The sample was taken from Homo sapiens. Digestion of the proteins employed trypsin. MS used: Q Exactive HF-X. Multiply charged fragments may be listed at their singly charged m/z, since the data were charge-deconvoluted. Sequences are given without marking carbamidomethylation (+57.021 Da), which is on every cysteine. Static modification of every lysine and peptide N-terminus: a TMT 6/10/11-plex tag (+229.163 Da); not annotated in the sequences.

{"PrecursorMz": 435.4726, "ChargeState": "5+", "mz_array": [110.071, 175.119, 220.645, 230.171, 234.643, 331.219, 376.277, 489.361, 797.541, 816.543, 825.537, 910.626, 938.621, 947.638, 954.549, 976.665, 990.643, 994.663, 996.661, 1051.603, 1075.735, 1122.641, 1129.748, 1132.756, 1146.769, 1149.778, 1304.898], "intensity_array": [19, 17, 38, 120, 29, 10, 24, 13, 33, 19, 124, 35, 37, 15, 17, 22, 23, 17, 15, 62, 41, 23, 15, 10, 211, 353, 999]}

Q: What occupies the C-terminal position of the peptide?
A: Arginine, written R.

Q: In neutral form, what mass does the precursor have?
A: 2172.327 Da, obtained as 5 × (m/z − 1.00728).

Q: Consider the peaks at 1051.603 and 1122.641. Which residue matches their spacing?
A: That is a gap of 71.038, so it matches alanine (A) (residue mass 71.037).

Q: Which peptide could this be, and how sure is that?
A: {"THKIIAPANLERPVR": "99%"}

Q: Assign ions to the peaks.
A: 110.071 (imm H); 175.119 (y1); 230.171 (intact tag); 234.643 (b2++); 331.219 (b1); 797.541 (a3); 825.537 (b3); 910.626 (a4); 938.621 (b4); 954.549 (y8); 1051.603 (y9); 1122.641 (y10)

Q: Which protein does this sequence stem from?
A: Abl interactor 2 (ABI2, Q9NYB9), residues 121 to 135.

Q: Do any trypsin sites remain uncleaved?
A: Yes; the enzyme missed 1, after K3.